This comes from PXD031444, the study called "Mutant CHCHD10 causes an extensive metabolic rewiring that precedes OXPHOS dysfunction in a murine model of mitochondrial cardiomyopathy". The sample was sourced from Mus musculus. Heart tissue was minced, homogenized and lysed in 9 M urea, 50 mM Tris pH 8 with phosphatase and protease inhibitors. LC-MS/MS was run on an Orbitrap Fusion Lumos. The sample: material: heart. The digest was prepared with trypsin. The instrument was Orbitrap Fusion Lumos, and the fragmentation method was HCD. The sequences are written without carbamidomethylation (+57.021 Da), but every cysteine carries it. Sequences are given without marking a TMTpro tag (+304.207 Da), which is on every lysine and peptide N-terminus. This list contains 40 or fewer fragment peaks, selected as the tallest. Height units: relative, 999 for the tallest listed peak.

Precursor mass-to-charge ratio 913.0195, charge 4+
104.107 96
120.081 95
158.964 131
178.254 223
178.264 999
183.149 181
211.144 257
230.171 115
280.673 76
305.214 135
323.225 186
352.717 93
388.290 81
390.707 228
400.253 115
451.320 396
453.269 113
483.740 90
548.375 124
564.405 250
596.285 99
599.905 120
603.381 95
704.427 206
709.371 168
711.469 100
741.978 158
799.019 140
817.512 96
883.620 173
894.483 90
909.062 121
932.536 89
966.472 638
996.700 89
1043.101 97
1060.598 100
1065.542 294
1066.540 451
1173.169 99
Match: MCLAADVPLIESGTAGYLGQVTTIKK
Estimated confidence: 90%
Calculated mass: 3648.0452 Da | Error: +1.0 ppm | Bonds covered: 9 of 25 | From protein: SUMO-activating enzyme subunit 2 (Uba2, Q9Z1F9) | Residues whose order the peaks leave open: M1-C2, A4-D6, P8-L18, G19-V21
Marked peaks: 305.214 -> intact tag, 451.320 -> y1, 453.269 -> int PLIE, 596.285 -> b2, 599.905 -> y5^2, 709.371 -> b3, 741.978 -> y8^2, 883.620 -> y2, 966.472 -> b6, 996.700 -> y3, 1065.542 -> b7